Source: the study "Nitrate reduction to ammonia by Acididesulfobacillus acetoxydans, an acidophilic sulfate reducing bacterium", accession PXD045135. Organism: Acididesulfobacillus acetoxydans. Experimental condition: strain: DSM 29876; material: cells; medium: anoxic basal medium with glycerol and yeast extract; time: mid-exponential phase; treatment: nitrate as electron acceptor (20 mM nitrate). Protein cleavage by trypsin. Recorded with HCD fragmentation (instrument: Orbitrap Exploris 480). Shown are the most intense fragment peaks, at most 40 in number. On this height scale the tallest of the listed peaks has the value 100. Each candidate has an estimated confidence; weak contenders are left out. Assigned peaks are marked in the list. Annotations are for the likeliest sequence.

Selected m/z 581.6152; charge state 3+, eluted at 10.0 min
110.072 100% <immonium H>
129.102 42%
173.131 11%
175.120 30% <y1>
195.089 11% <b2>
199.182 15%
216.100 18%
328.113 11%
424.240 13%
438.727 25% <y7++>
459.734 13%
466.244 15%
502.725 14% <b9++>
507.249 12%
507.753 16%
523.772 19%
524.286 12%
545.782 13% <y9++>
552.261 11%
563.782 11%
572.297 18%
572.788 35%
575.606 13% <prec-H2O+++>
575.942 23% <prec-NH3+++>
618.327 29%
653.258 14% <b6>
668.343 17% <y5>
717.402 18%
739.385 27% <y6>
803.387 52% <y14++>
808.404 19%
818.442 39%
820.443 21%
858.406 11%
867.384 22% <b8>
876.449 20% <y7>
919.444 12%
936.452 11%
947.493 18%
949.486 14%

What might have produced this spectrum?
HGEEAELTHAEIHNR, 99%

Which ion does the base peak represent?
The signal at m/z 110.072 is annotated immonium H: the immonium ion of histidine.

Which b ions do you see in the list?
b2, b6, b8 and b9.

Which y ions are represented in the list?
y1, y5, y6, y7, y9 and y14.

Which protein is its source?
Alpha-glucosidase 2 (DEACI_0580, A0A8S0W849), residues 411 to 425.